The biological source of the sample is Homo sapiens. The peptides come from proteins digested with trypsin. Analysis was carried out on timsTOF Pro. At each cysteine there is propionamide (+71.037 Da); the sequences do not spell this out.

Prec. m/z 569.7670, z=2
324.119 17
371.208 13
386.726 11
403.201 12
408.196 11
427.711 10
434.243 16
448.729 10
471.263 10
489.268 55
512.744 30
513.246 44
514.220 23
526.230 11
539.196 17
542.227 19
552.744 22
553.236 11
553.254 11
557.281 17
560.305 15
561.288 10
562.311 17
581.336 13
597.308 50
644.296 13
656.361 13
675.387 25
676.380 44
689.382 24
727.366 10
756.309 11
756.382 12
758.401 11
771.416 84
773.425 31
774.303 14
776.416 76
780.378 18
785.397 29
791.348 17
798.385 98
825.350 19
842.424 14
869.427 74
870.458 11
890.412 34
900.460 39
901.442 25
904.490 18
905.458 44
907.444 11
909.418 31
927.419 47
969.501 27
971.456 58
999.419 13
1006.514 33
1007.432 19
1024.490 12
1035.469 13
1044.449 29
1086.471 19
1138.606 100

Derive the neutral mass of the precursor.
M = (m/z − 1.00728) × 2 = 1137.519 Da.

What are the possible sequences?
NPESNYCLK
Match probability: 0.99

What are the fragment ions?
  434.24 y3 +CLK
  597.31 y4 +Y
  798.39 y6 +SN
  927.42 y7 +E
  1024.49 y8 +P
  512.74 y8++
  542.23 b5
  780.38 y6-H2O
  909.42 y7-H2O
  1007.43 y8-NH3
  324.12 b3-NH3
  539.20 SNYC internal

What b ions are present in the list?
b5.

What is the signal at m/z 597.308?
m/z 597.308 is due to y4, that is, the last 4 residues (YCLK), charge 1+.

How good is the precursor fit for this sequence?
theoretical_mz=569.7635; error=+6.1 ppm.